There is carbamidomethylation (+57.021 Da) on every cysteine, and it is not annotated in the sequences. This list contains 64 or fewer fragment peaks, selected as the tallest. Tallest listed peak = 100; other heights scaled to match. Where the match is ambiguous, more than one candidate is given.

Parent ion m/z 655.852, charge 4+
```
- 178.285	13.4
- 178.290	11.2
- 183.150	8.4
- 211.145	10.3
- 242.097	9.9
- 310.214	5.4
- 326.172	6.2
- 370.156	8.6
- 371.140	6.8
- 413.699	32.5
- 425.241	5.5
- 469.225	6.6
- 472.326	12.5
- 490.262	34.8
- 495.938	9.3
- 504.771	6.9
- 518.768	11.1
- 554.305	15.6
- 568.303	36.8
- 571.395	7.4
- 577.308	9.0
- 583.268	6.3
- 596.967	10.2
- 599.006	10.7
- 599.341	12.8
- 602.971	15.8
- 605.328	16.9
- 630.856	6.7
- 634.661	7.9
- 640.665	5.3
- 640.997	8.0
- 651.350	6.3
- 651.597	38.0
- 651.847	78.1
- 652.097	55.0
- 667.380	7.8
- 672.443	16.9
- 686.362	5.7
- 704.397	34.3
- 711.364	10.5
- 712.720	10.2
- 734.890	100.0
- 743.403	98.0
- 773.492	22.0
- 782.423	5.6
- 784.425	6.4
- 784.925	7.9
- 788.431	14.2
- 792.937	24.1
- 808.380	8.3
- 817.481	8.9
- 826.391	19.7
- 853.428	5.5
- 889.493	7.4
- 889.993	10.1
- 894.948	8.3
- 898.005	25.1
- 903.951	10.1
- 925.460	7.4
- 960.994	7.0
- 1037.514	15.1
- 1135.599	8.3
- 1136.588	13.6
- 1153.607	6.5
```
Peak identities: 472.33 y4 | 571.40 y5 +V | 672.44 y6 +T | 773.49 y7 +T | 743.40 y13 2+ | 495.94 y13 3+ | 792.94 y14 2+ +V | 898.01 y16 2+ +PL | 599.01 y16 3+ | 826.39 b8 | 413.70 b8 2+ | 518.77 b10 2+ +PL | 1135.60 b11 +V | 568.30 b11 2+ | 686.36 y12-NH3 2+ | 734.89 y13-NH3 2+ | 784.43 y14-NH3 2+ | 889.49 y16-NH3 2+ | 242.10 b2-H2O | 370.16 b3-H2O | 371.14 b3-NH3 | 469.23 b4-H2O | 583.27 b6-H2O | 711.36 b7-H2O | 808.38 b8-H2O | 651.35 p-H2O 4+ | 651.60 p-NH3 4+ | 183.15 internal PL-CO | 211.15 internal PL | 310.21 internal PLV | 326.17 internal VPE | 599.34 y16 3+ iso1 | 651.85 p-NH3 4+ iso1 | 652.10 p-NH3 4+ iso2 | 784.93 y14-NH3 2+ iso1 | 889.99 y16-NH3 2+ iso1
Ranked matches:
1. QMQVGGKD(-18.01)PLVPEENDKTTVIALR (0.35)
2. another sequence or form (0.65)
Precursor neutral mass: 2619.379 Da

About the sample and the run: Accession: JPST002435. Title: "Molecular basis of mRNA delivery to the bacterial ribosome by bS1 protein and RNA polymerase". The material is from Escherichia coli. Experimental condition: fraction: peptide SEC fraction 7. Protease used: trypsin. Instrument and fragmentation method: Orbitrap Fusion Lumos, HCD.